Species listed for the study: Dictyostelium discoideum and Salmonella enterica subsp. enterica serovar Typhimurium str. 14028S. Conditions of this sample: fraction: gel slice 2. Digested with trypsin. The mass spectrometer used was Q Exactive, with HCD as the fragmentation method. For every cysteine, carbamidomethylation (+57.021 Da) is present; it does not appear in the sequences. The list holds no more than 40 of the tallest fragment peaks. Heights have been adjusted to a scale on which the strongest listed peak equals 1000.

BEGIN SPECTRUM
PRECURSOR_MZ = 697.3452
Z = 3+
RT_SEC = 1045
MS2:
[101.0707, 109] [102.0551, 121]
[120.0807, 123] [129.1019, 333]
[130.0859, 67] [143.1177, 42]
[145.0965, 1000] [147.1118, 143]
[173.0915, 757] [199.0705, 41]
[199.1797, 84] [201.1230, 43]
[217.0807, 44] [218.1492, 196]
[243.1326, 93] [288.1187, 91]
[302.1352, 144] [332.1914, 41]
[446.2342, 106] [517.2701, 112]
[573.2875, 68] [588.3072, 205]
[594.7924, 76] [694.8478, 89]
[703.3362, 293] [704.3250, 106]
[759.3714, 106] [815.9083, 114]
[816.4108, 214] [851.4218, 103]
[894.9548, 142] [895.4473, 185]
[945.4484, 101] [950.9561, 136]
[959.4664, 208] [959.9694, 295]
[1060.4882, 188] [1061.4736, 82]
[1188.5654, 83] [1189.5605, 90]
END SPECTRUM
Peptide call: TAESALESLKDEIDAANNAK (0.99)
Formula: C86H144N24O36; Precursor error: -1.8 ppm; Matched intensity: 89%; Bonds covered: 17 of 19; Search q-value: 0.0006; Protein: Myosin-2 heavy chain (mhcA, P08799); Precursor neutral mass: 2089.014 Da; Order taken from the database: T1-A2, S8-L9
Peaks accounted for: 102.0551 is immonium E, 129.1019 is y1-18, 130.0859 is y1-17, 145.0965 is a2, 147.1118 is y1, 173.0915 is b2, 199.0705 is internal-ES-18, 201.1230 is y2-17, 217.0807 is internal-ES, 218.1492 is y2, 243.1326 is internal-LE, 288.1187 is internal-AES, 302.1352 is b3, 332.1914 is y3, 446.2342 is y4, 517.2701 is y5, 573.2875 is b6, 588.3072 is y6, 594.7924 is y11(2+), 694.8478 is y13(2+), 703.3362 is y7, 759.3714 is y14(2+), 815.9083 is y15(2+), 816.4108 is y8, 851.4218 is y16(2+), 894.9548 is y17(2+), 945.4484 is y9, 950.9561 is y18-17(2+), 959.4664 is y18(2+), 959.9694 is y18(2+) isotope, 1060.4882 is y10, 1188.5654 is y11, 1189.5605 is y11 isotope